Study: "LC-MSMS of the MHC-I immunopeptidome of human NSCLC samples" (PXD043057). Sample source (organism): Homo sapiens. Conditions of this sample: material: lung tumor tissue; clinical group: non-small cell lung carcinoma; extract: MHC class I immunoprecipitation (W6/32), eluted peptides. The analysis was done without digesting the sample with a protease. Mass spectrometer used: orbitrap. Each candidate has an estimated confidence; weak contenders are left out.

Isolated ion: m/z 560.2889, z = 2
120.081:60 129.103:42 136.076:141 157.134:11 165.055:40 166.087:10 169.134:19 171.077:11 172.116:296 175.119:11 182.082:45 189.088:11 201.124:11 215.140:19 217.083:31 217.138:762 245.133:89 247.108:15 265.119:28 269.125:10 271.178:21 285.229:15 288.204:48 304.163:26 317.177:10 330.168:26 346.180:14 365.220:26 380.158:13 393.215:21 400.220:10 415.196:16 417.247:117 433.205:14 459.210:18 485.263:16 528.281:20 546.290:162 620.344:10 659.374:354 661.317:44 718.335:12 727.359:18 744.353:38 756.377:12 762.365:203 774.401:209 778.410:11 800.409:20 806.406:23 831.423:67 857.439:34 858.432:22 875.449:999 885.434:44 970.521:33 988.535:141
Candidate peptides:
1) MITDLEERL (99%)
Elemental formula: C47H82N12O17S
Calculated mass: 1118.5642 Da
Error: -0.8 ppm
Matched intensity: 69%
Backbone bonds with an ion: 7 of 8
Protein: Myosin-9 (MYH9, P35579)
Measured neutral mass: 1118.563 Da
Fragment assignments:
| m/z | ion |
|---|---|
| 189.09 | TD-CO internal |
| 215.14 | IT internal |
| 217.08 | TD internal |
| 217.14 | a2 |
| 245.13 | b2 |
| 271.18 | y2-NH3 |
| 288.20 | y2 |
| 330.17 | ITD internal |
| 346.18 | b3 |
| 400.22 | y3-NH3 |
| 415.20 | EER internal |
| 417.25 | y3 |
| 459.21 | TDLE internal |
| 528.28 | y4-H2O |
| 546.29 | y4 |
| 659.37 | y5 |
| 774.40 | y6 |
| 857.44 | y7-H2O |
| 875.45 | y7 |
| 970.52 | y8-H2O |
| 988.54 | y8 |